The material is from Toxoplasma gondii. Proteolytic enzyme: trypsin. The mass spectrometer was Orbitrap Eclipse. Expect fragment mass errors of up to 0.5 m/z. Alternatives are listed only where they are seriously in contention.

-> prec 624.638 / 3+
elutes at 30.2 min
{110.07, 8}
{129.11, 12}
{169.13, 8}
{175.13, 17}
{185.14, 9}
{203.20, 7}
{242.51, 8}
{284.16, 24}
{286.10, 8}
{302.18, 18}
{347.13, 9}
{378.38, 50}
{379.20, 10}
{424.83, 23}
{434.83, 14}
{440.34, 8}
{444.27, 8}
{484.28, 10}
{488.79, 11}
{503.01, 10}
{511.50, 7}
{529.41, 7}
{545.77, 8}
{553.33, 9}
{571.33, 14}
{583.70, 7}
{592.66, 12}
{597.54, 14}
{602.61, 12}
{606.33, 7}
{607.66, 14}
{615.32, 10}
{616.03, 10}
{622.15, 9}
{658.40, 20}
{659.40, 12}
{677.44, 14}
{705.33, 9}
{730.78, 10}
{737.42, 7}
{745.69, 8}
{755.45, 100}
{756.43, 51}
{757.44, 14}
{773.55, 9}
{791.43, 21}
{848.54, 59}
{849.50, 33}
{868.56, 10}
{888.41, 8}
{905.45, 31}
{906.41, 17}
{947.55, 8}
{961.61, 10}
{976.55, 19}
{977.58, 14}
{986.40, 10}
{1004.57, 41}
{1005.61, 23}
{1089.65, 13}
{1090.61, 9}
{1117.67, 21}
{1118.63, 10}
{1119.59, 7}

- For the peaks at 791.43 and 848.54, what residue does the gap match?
  The peaks are 57.11 apart, matching glycine (G) with residue mass 57.02.

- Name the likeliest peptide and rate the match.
    EGDGREFGGVLPSSHATR, confident

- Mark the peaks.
  755.45 (y7) | 848.54 (b8) | 756.43 (y7 M+1) | 378.38 (y7++) | 1004.57 (b10) | 905.45 (b9) | 284.16 (b3-H2O) | 424.83 (b8++) | 1005.61 (b10 M+1) | 791.43 (b7) | 1117.67 (b11) | 658.40 (y6) | 302.18 (b3) | 906.41 (b9 M+1) | 175.13 (y1) | 434.83 (y8++) | 571.33 (y5) | 484.28 (y4 or y9++) | 1118.63 (b11 M+1) | 868.56 (y8) | 503.01 (b10++) | 615.32 (y12++) | 347.13 (y3) | 553.33 (y5-H2O) | 444.27 (b9-H2O++) | 888.41 (b9-NH3) | 169.13 (b2-H2O) | 110.07 (Imm-H) | 737.42 (y7-H2O)